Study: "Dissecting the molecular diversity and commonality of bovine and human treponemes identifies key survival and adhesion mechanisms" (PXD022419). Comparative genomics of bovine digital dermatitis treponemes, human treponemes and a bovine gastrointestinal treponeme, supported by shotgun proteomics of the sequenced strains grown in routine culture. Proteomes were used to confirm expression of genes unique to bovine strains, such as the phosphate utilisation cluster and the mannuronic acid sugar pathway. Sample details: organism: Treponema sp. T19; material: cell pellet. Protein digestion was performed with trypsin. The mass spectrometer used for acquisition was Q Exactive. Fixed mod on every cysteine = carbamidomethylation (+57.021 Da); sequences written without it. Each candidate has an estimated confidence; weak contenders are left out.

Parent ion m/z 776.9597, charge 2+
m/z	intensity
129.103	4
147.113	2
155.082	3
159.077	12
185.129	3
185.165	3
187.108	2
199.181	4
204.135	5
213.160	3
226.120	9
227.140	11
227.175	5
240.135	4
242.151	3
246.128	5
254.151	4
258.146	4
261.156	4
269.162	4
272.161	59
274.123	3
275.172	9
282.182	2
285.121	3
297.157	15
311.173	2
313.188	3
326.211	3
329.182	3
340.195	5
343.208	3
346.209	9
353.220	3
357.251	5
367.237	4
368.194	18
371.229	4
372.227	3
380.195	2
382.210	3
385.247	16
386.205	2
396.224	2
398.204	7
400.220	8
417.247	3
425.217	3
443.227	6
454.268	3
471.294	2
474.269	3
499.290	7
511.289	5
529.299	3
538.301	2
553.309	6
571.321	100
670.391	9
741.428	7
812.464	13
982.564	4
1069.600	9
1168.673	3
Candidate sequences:
1) SALLVSGIAAVPGAAAGK	99%
PTMs: none; Elemental formula: C69H121N19O21; Calculated mass: 1551.8984 Da; Error: +4.1 ppm; Matched intensity: 78%; Cleavages seen: 15 of 17; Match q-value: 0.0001; Residues whose order the peaks leave open: S1-A2, G7-I8
Ions assigned:
y1-H2O	129.103
y1	147.113
PG internal	155.082
b2	159.077
AL internal	185.129
LV-CO internal	185.165
y2-NH3	187.108
LL-CO internal	199.181
y2	204.135
LV internal	213.160
PGA internal	226.120
LL internal	227.175
GIA internal	242.151
b3-H2O	254.151
y3-NH3	258.146
b3	272.161
y3	275.172
PGAA internal	297.157
GIAA internal	313.188
y4-NH3	329.182
y4	346.209
a4	357.251
b4-H2O	367.237
PGAAA internal	368.194
b4	385.247
y5-NH3	400.220
y5	417.247
PGAAAG internal	425.217
y6	474.269
y7	571.321
y8	670.391
y9	741.428
y10	812.464
y12	982.564
y13	1069.600
y14	1168.673